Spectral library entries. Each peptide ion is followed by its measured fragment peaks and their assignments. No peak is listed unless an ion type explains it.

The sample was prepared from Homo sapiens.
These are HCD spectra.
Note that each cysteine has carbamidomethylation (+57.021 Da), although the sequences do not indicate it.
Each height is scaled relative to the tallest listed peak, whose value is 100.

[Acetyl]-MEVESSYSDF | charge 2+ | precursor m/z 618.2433
120.081	55	Imm-F
136.076	25	Imm-Y
146.064	21	a1
166.087	100	y1
174.059	44	b1
201.124	7	internal EV-CO
203.067	17	internal SD
229.118	9	internal EV
263.104	9	y2-H2O
281.114	52	y2
303.102	76	b2
340.154	4	internal EVE-H2O
358.165	8	internal EVE
368.146	18	y3
374.177	21	a3
402.171	64	b3
453.163	6	internal SYSD
531.214	71	b4
600.234	6	b5-H2O
705.271	7	b6
834.319	7	y7
Conf.: 99%

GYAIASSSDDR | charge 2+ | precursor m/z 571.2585
136.075	14	Imm-Y
157.133	15	internal AI-CO
158.092	1	y1-NH3
175.119	12	y1
185.128	8	internal AI
193.097	34	a2
221.092	47	b2
290.145	23	y2
292.129	63	b3
377.217	6	a4
405.214	3	b4
492.203	6	y4
562.252	1	parent-H2O 2+
562.754	1	parent-H2O 2+ M+1
579.236	13	y5
648.255	1	y6-H2O
666.267	48	y6
719.295	9	y7-H2O
737.304	100	y7
832.380	1	y8-H2O
850.390	30	y8
921.422	19	y9
Conf.: 99%

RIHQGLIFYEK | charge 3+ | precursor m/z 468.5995
110.072	19	Imm-H
120.081	61	Imm-F
129.103	47	y1-H2O
130.087	33	y1-NH3
136.076	49	Imm-Y
147.113	29	y1
186.089	10	internal QG
195.125	11	b3-H2O 2+
204.129	17	b3 2+
233.166	5	internal IF-CO
242.199	16	a2
258.146	35	y2-H2O
261.161	9	internal IF
268.159	48	b4 2+
270.193	15	b2
276.156	20	y2
283.144	21	internal FY-CO
284.198	5	internal GLI
288.157	25	b5-NH3 2+
293.114	11	internal YE
296.671	100	b5 2+
311.140	15	internal FY
344.700	14	b6-NH3 2+
353.212	44	b6 2+
379.258	19	a3
389.241	19	b3-H2O
401.242	12	b7-NH3 2+
407.253	76	b3
409.756	29	b7 2+
439.221	29	y3
474.777	5	b8-NH3 2+
483.289	10	b8 2+
490.268	15	y8-H2O 2+
586.291	49	y4
592.333	38	b5
677.422	13	a6
699.377	31	y5
705.416	43	b6
790.508	10	a7
801.474	5	b7-NH3
812.463	4	y6
818.505	17	b7
869.482	13	y7
965.570	13	b8
Conf.: 99%

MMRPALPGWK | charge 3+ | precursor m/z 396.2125
104.053	40	Imm-M
112.087	3	Imm-R-NH3
129.103	28	y1-H2O
130.087	24	y1-NH3
141.103	4	internal PA-CO
147.113	38	y1
155.082	13	internal PG
159.092	78	Imm-W
169.098	3	internal PA
216.114	5	internal GW-CO
235.093	3	a2
244.109	7	internal GW
244.137	46	y4 2+
288.148	4	internal MR
294.143	9	b5 2+
315.182	3	y2-H2O
316.165	5	y2-NH3
333.192	26	y2
341.161	20	internal PGW
390.215	34	y3
419.189	17	b3
456.240	8	internal MRPA
462.775	7	y8 2+
469.254	4	y4-H2O
487.267	87	y4
528.296	37	y9 2+
559.285	49	a5
587.280	100	b5
672.369	22	a6
700.364	16	b6
768.437	5	y7
Conf.: 99%